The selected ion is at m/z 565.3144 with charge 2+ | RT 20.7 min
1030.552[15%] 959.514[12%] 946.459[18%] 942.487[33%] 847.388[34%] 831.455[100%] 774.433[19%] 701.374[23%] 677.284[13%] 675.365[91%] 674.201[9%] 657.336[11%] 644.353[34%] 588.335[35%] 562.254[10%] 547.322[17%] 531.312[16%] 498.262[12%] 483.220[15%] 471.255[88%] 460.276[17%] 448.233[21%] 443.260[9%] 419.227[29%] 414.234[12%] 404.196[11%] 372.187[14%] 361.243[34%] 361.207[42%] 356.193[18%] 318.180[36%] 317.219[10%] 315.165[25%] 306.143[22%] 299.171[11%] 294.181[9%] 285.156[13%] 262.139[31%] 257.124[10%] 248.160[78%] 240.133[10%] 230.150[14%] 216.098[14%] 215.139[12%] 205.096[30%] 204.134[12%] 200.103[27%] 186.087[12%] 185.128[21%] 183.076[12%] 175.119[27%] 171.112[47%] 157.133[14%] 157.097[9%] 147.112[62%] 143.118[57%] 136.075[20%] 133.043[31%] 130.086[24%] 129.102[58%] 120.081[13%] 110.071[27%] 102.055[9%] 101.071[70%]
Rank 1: VAQGVSGAVVDK (prob. 99%)
Mods: none; Molecular formula: C48H84N14O17; Calculated mass: 1128.6139 Da; Precursor mass error: +0.3 ppm; Bonds covered: 11 of 11; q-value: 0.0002; Order taken from the database: none
Assignments: 147.11 = y1+, 262.14 = y2+, 361.21 = y3+, 460.28 = y4+, 531.31 = y5+, 588.34 = y6+, 675.37 = y7+, 774.43 = y8+, 831.46 = y9+, 959.51 = y10+, 1030.55 = y11+, 171.11 = b2+, 299.17 = b3+, 356.19 = b4+, 129.10 = y1-H2O+, 130.09 = y1-NH3+, 942.49 = y10-NH3+, 471.26 = y10-H2O++, 143.12 = a2+, 157.10 = internal GV, 186.09 = internal QG, 200.10 = internal AQ, 216.10 = internal SGA, 257.12 = internal AQG, 285.16 = internal QGV, 315.17 = internal VSGA, 372.19 = internal QGVS, 101.07 = imm(Q)

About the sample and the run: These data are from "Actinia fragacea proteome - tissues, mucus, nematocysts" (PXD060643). Taxon: Actinia fragacea. The sample: material: nematocysts; extract: SDT buffer protein extract, trypsin digest. Enzyme used for proteolysis: trypsin. Tandem mass spectra were obtained on Q Exactive HF.